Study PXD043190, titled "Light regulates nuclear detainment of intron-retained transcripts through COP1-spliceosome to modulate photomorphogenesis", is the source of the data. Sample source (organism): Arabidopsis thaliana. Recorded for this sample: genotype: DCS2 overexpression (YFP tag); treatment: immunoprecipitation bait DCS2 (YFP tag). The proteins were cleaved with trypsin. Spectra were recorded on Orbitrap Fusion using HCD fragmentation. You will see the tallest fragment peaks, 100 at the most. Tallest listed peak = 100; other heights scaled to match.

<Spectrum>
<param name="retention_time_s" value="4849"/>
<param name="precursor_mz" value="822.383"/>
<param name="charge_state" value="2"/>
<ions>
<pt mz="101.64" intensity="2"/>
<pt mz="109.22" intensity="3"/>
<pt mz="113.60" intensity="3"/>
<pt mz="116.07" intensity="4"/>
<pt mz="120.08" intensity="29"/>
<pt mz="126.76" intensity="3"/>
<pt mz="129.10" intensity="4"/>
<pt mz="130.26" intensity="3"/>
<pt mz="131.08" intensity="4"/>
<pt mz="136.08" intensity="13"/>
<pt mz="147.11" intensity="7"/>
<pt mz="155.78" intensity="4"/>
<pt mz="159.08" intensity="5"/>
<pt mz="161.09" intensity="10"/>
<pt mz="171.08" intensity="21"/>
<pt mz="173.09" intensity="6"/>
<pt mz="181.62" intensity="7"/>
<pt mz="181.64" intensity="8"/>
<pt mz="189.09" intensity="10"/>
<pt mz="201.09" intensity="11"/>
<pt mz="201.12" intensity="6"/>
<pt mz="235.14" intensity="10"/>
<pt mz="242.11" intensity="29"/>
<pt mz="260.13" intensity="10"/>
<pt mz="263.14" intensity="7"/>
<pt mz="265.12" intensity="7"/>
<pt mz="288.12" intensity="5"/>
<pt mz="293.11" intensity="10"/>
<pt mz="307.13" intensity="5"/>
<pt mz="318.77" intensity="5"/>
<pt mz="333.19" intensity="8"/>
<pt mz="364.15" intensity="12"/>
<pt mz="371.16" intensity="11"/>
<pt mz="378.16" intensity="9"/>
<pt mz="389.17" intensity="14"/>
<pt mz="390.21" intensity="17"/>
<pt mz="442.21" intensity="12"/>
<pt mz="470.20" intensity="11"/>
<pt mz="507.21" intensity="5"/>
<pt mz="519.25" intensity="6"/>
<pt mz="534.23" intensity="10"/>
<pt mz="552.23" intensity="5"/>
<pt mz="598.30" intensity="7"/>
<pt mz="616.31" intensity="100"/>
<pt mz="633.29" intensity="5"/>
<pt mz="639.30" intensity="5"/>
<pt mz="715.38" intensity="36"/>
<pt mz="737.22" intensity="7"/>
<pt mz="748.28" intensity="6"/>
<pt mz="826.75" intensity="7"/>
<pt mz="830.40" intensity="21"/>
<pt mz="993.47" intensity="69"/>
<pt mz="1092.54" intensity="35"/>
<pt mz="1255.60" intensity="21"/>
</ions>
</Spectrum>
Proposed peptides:
1. TSAEYVYDVPEGWK, very strong, 99%
Modifications: none
Formula: C76H106N16O25
Matched intensity: 81%
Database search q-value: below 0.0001
Order not fixed by the main ion series: T1-S2
What each peak is:
147.11: y1 +K
333.19: y2 +W
390.21: y3 +G
519.25: y4 +E
616.31: y5 +P
715.38: y6 +V
830.40: y7 +D
993.47: y8 +Y
1092.54: y9 +V
1255.60: y10 +Y
189.09: b2 +TS
260.13: b3 +A
389.17: b4 +E
552.23: b5 +Y
598.30: y5-H2O
171.08: b2-H2O
242.11: b3-H2O
371.16: b4-H2O
534.23: b5-H2O
633.29: b6-H2O
161.09: a2
131.08: int SA-CO
159.08: int SA
173.09: int AE-CO
201.09: int AE
235.14: int YV-CO
263.14: int YV
265.12: int EY-CO
288.12: int SAE
293.11: int EY
364.15: int AEY
378.16: int VYD
470.20: int PEGW
136.08: imm. Y